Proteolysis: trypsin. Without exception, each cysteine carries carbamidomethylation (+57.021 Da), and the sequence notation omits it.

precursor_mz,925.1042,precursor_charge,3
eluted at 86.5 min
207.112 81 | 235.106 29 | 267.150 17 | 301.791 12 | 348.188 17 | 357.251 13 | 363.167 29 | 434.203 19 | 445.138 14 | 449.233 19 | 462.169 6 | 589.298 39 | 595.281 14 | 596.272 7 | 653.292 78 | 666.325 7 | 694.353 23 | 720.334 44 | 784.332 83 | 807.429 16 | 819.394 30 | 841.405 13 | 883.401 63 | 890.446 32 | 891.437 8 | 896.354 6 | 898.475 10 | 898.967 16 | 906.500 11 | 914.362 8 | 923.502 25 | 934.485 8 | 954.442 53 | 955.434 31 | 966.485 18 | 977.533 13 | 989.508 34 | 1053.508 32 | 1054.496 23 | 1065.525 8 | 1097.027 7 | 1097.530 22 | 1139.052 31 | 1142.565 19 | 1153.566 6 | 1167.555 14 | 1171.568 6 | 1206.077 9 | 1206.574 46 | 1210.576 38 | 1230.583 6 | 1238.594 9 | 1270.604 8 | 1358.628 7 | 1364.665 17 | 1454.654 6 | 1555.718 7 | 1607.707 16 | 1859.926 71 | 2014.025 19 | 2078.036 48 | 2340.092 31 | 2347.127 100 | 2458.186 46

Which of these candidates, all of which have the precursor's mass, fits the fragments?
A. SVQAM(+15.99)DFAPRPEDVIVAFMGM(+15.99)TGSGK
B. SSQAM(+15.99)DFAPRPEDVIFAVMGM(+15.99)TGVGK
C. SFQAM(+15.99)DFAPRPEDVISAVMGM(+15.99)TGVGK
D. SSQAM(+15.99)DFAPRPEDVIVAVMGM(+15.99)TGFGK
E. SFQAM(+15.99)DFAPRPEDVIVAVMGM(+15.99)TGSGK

Option E: SFQAM(+15.99)DFAPRPEDVIVAVMGM(+15.99)TGSGK.

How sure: 99%
What each peak is:
y23-CH4SO	2347.127
y8	784.332
a2	207.112
y7	653.292
y18	1859.926
y9	883.401
y10	954.442
y20	2078.036
y8-CH4SO	720.334
y11-CH4SO	989.508
y11	1053.508
y22	2340.092
b2	235.106
b3	363.167
internal PRPEDV	694.353
b4	434.203
y5	449.233
y4	348.188
b14	1607.707
internal PRPED	595.281
y23^2	1206.077
b8	914.362
y21^2	1097.027
y6	596.272
b8-H2O	896.354